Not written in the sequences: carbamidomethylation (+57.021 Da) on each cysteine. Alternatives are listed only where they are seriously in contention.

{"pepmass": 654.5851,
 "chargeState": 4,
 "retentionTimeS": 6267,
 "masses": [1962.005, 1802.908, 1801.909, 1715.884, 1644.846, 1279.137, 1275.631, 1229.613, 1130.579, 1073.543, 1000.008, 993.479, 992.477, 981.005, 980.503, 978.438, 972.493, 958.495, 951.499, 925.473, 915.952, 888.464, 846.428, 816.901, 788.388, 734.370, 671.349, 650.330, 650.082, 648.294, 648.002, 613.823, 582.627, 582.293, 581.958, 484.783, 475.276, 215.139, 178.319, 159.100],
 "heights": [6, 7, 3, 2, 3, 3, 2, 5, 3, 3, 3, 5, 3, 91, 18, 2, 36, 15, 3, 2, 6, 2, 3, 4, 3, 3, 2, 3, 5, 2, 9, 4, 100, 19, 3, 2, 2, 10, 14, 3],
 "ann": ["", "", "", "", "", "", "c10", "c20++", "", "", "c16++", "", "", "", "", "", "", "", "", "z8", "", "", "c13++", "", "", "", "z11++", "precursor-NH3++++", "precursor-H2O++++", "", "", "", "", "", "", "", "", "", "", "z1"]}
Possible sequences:
1) EPNKELFVDWRPYLGHTWTAR, probability 0.60
2) something else, probability 0.40
Precursor neutral mass: 2614.311 Da

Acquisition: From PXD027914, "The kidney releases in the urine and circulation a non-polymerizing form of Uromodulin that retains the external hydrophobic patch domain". Recorded for this sample: organism: Homo sapiens; method: Orbitrap Fusion Lumos, trypsin digest, EThcD. Proteolytic enzyme: trypsin. MS2 fragmentation method: EThcD.